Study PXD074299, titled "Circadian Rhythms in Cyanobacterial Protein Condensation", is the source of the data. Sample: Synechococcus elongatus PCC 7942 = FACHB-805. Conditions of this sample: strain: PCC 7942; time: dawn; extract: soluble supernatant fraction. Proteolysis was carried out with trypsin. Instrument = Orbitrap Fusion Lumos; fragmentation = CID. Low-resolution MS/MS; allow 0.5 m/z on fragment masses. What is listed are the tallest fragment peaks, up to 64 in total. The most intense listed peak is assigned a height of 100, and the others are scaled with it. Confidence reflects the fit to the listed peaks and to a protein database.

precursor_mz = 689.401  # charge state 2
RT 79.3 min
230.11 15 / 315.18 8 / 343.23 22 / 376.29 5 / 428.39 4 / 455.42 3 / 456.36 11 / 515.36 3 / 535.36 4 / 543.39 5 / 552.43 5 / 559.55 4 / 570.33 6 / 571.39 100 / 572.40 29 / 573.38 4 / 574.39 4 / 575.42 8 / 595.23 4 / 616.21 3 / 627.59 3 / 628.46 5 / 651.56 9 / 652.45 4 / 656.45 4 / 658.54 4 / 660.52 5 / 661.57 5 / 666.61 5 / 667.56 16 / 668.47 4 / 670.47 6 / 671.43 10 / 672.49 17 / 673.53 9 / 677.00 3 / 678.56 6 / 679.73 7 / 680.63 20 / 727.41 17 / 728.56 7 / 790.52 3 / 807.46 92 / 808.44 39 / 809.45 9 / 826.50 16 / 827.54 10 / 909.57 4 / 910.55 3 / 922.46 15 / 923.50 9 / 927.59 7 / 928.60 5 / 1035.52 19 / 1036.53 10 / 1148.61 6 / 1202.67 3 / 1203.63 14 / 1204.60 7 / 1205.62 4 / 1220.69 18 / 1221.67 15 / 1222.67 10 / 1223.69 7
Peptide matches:
1) [TMT6plex]-LIDGVVTFER (99%)
Mods: a TMT 6/10/11-plex tag on the N-terminus; Molecular formula: C60[13C]4H105N14[15N]O18; Intensity explained: 64%; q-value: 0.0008; Source protein: Large ribosomal subunit protein bL27 (rpmA, Q9Z3H6); Species: Synechococcus elongatus; Precursor neutral mass: 1376.787 Da
Ion assignments: {"807.46": "y7", "922.46": "y8", "1035.52": "y9", "343.23": "b1", "456.36": "b2", "571.39": "b3", "628.46": "b4", "727.41": "b5", "826.50": "b6", "927.59": "b7", "1203.63": "b9", "909.57": "b7-18", "315.18": "a1", "428.39": "a2", "543.39": "a3", "680.63": "parent-18^2", "572.40": "b3+i", "728.56": "b5+i", "808.44": "y7+i", "827.54": "b6+i", "923.50": "y8+i", "928.60": "b7+i", "1036.53": "y9+i", "1204.60": "b9+i"}